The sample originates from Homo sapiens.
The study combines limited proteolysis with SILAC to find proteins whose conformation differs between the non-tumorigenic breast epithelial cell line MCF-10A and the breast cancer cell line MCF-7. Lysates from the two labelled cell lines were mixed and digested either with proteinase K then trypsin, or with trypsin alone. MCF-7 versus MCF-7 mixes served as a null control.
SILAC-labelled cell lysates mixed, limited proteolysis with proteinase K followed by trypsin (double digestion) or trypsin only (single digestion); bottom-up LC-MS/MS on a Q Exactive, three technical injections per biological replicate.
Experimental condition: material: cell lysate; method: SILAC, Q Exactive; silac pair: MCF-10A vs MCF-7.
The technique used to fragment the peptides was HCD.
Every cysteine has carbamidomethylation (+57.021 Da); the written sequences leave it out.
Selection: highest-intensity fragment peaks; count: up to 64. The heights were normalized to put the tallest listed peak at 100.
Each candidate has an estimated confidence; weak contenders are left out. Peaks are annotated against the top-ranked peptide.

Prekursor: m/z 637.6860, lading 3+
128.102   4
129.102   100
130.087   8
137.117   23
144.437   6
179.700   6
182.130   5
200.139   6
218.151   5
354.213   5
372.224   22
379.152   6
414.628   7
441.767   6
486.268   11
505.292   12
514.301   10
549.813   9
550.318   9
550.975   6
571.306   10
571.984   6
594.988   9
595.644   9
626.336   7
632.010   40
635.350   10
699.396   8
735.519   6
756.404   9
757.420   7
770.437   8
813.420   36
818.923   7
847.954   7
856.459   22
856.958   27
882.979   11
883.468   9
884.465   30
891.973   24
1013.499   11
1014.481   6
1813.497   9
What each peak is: y1-H2O 129.102, precursor-NH3+++ 632.010, y11 813.420, y12 884.465, y19++ M+1 856.958, y20++ 891.973, y19++ 856.459, y4 372.224, b9-H2O++ 505.292, y6 486.268, y13 1013.499, b20++ 882.979, b13++ 635.350, y14++ 571.306, b9++ 514.301, b10++ M+1 550.318, b10++ 549.813, y10 756.404, y20-NH3++ 883.468, y20+++ 594.988, y1-NH3 130.087, y16++ 699.396, b7 770.437, b13-H2O++ 626.336, y19-NH3++ 847.954, b2 200.139, y2 218.151, y4-H2O 354.213, b2-H2O 182.130
Peptide call: KAAENKKKEAGGGGVGGPGAK
Estimated probability: 99%
Mods: none
Elemental formula: C80H139N27O27
Calculated mass: 1910.0334 Da
Precursor error: +1.5 ppm
Cleavages seen: 13 of 20
Protein match: SERPINE1 mRNA-binding protein 1 (SERBP1, Q8NC51)
Organism: Homo sapiens
Stretches of unproven order: A3-N5, G14-V15, P18-G19